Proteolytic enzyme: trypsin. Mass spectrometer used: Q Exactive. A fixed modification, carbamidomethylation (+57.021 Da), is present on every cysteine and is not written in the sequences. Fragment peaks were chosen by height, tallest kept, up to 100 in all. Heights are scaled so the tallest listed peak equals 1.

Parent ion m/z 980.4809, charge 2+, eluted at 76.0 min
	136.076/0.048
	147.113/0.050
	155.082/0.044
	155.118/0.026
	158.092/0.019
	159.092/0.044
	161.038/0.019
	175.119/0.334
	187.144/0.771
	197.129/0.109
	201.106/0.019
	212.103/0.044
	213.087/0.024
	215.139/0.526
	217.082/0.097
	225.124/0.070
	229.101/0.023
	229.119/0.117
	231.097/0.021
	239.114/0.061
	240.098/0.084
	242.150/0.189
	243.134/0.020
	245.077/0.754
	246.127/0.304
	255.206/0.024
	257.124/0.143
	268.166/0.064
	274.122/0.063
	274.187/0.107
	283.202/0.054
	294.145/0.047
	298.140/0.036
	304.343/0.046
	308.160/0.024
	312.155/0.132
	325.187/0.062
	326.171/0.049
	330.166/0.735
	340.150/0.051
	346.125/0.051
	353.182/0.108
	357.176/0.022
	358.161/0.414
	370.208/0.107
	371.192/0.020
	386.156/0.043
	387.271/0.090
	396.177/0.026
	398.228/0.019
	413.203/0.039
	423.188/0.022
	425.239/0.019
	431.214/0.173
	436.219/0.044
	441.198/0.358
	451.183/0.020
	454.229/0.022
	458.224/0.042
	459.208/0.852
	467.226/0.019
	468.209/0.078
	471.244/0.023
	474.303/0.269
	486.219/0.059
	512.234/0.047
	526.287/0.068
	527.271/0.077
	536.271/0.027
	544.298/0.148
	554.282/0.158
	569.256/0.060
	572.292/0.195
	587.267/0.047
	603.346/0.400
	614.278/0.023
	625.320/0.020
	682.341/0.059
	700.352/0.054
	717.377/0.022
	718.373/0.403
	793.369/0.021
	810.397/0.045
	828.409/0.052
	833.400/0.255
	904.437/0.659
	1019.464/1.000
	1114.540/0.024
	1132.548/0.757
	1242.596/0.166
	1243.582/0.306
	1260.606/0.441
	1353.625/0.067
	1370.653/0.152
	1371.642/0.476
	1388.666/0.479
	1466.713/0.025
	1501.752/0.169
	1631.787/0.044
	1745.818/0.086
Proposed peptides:
1. TLDEIQQLDADDESLVR (99%)
Modified residues: none
Calculated monoisotopic mass: 1958.9433 Da
Cleavages seen: 15 of 16
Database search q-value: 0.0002
Neutral mass: 1958.947 Da
Order not fixed by the main ion series: T1-L2
Interpreted peaks:
| m/z | ion |
|---|---|
| 175.119 | y1 |
| 274.187 | y2 |
| 387.271 | y3 |
| 474.303 | y4 |
| 603.346 | y5 |
| 718.373 | y6 |
| 833.400 | y7 |
| 904.437 | y8 |
| 1019.464 | y9 |
| 1132.548 | y10 |
| 1260.606 | y11 |
| 1388.666 | y12 |
| 1501.752 | y13 |
| 1745.818 | y15 |
| 215.139 | b2 |
| 330.166 | b3 |
| 459.208 | b4 |
| 572.292 | b5 |
| 700.352 | b6 |
| 828.409 | b7 |
| 1242.596 | b11 |
| 158.092 | y1-NH3 |
| 1114.540 | y10-H2O |
| 1243.582 | y11-NH3 |
| 1370.653 | y12-H2O |
| 1371.642 | y12-NH3 |
| 197.129 | b2-H2O |
| 312.155 | b3-H2O |
| 441.198 | b4-H2O |
| 554.282 | b5-H2O |
| 682.341 | b6-H2O |
| 810.397 | b7-H2O |
| 187.144 | a2 |
| 431.214 | a4 |
| 544.298 | a5 |
| 217.082 | int(ES) |
| 225.124 | int(EI-H2O) |
| 229.119 | int(LD) |
| 242.150 | int(IQ) |
| 243.134 | int(EI) |
| 245.077 | int(DE) |
| 257.124 | int(QQ) |
| 340.150 | int(LDE-H2O) |
| 353.182 | int(EIQ-H2O) |
| 357.176 | int(QLD) |
| 358.161 | int(LDE) |
| 370.208 | int(IQQ) |
| 371.192 | int(EIQ) |
| 471.244 | int(LDEI) |
| 486.219 | int(DEIQ) |